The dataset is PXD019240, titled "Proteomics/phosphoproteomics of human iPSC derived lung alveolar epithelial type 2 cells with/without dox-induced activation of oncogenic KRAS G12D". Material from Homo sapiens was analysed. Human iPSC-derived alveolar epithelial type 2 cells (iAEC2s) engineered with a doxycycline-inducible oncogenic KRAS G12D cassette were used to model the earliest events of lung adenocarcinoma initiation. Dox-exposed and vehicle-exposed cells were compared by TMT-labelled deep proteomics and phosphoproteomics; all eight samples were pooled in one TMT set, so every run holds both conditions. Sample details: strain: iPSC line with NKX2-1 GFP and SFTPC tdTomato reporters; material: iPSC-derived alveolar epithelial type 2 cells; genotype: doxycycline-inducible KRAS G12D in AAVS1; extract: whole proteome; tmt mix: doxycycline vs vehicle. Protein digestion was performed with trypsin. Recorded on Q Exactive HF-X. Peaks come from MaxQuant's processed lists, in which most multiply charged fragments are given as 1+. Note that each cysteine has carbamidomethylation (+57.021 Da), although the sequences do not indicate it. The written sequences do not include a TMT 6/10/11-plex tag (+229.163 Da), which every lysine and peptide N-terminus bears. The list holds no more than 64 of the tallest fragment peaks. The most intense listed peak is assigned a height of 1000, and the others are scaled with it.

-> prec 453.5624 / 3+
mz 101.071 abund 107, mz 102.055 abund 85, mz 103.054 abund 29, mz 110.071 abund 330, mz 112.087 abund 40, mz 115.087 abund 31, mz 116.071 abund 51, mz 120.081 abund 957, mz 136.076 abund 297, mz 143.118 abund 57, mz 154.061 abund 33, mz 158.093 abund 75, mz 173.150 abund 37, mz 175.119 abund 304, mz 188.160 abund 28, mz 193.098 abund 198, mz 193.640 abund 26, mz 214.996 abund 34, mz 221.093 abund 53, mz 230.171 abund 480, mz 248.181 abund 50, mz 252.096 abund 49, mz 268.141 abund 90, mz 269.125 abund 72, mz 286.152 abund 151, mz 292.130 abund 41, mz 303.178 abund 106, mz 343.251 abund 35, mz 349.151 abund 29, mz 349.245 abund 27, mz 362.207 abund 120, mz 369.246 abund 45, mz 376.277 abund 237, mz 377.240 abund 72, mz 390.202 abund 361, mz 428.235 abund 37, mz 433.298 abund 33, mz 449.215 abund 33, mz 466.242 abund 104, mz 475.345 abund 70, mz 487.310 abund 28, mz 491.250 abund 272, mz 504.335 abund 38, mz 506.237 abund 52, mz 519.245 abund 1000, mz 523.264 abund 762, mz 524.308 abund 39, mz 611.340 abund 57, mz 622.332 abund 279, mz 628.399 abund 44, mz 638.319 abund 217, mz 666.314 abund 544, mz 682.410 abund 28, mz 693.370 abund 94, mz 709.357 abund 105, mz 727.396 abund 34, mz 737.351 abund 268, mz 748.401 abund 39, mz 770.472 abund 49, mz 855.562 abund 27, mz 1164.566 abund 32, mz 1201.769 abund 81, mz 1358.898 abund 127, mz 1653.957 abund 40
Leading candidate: CEFAVGYQR
Assignment confidence: confident, 99%
Lower-ranked matches: none close
Chemical formula: C57[13C]4H92N15[15N]O17S
Calculated mass: 1357.6652 Da
Mass error: +0.2 ppm
Share of listed intensity explained: 77%
Species: Homo sapiens
Stretches of unproven order: none
Marked peaks: 101.071 is imm. Q | 102.055 is imm. E | 112.087 is imm. R-17 | 120.081 is imm. F | 136.076 is imm. Y | 158.093 is y1-17 | 175.119 is y1 | 193.098 is internal GY-28 | 221.093 is internal GY | 230.171 is cleaved tag | 286.152 is y2-17 | 292.130 is internal YQ | 303.178 is y2 | 349.151 is internal GYQ | 362.207 is a1 | 390.202 is b1 | 449.215 is y3-17 | 466.242 is y3 | 491.250 is a2 | 506.237 is y4-17 | 519.245 is b2 | 523.264 is y4 | 622.332 is y5 | 638.319 is a3 | 666.314 is b3 | 693.370 is y6 | 709.357 is a4 | 737.351 is b4